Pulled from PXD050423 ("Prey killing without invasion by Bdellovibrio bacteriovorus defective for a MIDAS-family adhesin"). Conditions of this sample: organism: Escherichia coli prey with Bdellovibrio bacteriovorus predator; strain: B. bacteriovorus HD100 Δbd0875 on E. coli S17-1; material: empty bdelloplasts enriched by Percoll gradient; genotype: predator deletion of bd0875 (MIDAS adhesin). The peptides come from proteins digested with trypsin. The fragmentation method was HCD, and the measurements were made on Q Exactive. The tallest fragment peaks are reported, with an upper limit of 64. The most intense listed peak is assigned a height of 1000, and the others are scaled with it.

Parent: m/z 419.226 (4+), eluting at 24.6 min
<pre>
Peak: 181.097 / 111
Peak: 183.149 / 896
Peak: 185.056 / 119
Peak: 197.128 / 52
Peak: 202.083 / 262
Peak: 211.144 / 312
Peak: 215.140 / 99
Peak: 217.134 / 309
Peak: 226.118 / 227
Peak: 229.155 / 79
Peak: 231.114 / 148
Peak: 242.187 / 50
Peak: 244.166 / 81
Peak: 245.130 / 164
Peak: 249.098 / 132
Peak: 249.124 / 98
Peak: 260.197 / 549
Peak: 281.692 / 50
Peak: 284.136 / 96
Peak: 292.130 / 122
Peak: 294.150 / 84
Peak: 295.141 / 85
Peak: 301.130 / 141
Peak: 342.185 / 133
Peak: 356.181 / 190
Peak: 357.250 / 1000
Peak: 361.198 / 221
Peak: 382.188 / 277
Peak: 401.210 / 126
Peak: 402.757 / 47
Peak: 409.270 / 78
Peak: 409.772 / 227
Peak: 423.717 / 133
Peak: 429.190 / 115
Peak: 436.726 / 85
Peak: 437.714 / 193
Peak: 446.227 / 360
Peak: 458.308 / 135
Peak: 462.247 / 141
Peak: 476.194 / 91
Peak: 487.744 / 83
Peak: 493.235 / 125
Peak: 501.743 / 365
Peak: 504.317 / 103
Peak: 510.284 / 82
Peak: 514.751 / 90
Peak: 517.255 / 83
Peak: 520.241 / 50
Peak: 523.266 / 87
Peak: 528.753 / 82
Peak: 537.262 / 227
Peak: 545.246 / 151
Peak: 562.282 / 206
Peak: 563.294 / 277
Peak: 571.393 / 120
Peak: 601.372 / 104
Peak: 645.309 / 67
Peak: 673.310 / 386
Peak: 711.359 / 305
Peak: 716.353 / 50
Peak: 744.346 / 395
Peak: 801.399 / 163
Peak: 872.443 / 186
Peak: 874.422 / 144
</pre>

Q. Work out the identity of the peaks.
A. 260.197 y2 +LK, 357.250 y3 +P, 504.317 y4 +F, 601.372 y5 +P, 202.083 b2 +SN, 711.359 b6, 356.181 b6++, 874.422 b7 +Y, 437.714 b7++, 501.743 b8++ +Q, 537.262 b9++ +A, 242.187 y2-H2O, 185.056 b2-NH3, 493.235 b8-NH3++, 528.753 b9-NH3++, 382.188 int(PFH), 429.190 int(HYQ), 510.284 int(KPFH), 673.310 int(PFHYQ), 744.346 int(PFHYQA)

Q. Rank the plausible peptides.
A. SNKPFHYQAPFPLK, probability 99%